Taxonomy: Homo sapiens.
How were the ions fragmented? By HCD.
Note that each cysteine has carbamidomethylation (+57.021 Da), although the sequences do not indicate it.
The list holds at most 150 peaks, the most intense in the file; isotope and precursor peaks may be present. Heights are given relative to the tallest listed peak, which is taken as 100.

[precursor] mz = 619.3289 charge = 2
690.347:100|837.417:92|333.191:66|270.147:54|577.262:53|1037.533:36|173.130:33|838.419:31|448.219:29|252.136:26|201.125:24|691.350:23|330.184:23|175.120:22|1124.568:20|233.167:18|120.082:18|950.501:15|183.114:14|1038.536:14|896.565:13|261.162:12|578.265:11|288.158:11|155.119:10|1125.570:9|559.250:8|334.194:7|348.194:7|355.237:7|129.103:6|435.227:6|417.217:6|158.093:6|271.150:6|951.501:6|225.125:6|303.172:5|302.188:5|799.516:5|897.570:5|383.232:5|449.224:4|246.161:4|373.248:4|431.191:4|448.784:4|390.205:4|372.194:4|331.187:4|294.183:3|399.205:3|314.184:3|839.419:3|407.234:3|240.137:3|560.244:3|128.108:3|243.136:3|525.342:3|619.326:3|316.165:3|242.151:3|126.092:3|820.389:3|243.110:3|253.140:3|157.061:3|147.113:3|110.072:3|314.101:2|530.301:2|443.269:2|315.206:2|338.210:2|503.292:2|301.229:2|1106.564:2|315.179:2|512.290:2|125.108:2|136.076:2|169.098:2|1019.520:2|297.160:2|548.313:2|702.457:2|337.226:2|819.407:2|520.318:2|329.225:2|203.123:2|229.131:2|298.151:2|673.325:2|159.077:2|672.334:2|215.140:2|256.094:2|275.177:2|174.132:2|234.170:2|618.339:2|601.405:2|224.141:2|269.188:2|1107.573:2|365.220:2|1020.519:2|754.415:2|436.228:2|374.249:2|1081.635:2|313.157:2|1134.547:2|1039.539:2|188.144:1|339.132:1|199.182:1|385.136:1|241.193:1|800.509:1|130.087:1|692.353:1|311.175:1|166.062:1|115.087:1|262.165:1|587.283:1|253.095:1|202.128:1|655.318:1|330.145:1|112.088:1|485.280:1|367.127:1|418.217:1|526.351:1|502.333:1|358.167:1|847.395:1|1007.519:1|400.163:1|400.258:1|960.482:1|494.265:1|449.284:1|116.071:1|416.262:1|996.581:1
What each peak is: y6 = 690.35; y7 = 837.42; y3 = 333.19; b3-H2O = 270.15; y5 = 577.26; y9 = 1037.53; a2 = 173.13; y7+i = 838.42; y4 = 448.22; b2 = 201.13; y6+i = 691.35; SLF-H2O internal = 330.18; y1 = 175.12; y10 = 1124.57; LF-CO internal = 233.17; immonium F = 120.08; y8 = 950.50; b2-H2O = 183.11; y9+i = 1038.54; LF internal = 261.16; y5+i = 578.27; b3 = 288.16; y10+i = 1125.57; y5-H2O = 559.25; y3+i = 334.19; SLF internal = 348.19; SSLF internal = 435.23; y1-NH3 = 158.09; b3-H2O+i = 271.15; y8+i = 951.50; IE-H2O internal = 225.13; b4-H2O = 383.23; y4+i = 449.22; y2 = 246.16; y4-NH3 = 431.19; FIE internal = 390.21; FIE-H2O internal = 372.19; SLF-H2O internal+i = 331.19; y7+2i = 839.42; IE internal = 243.14; parent^2 = 619.33; y3-NH3 = 316.17; y7-NH3 = 820.39; b5-H2O = 530.30; LFIE internal = 503.29; y10-H2O = 1106.56; y3-H2O = 315.18; y9-H2O = 1019.52; b5 = 548.31; y7-H2O = 819.41; a5 = 520.32; y2-NH3 = 229.13; y6-NH3 = 673.33; SA internal = 159.08; y6-H2O = 672.33; IE-CO internal = 215.14; a2+i = 174.13; LF-CO internal+i = 234.17; y10-H2O+i = 1107.57; y9-H2O+i = 1020.52; SSLF internal+i = 436.23; LFI internal = 374.25; y9+2i = 1039.54; y6+2i = 692.35; LF internal+i = 262.17; b2+i = 202.13; immonium R-NH3 = 112.09; IED internal = 358.17
Candidates, best first:
1) ISSLFIEDSAR (99%)
PTMs: none
Molecular formula: C54H88N14O19
Error: +6.6 ppm
Matched intensity: 80%
Taxon: Homo sapiens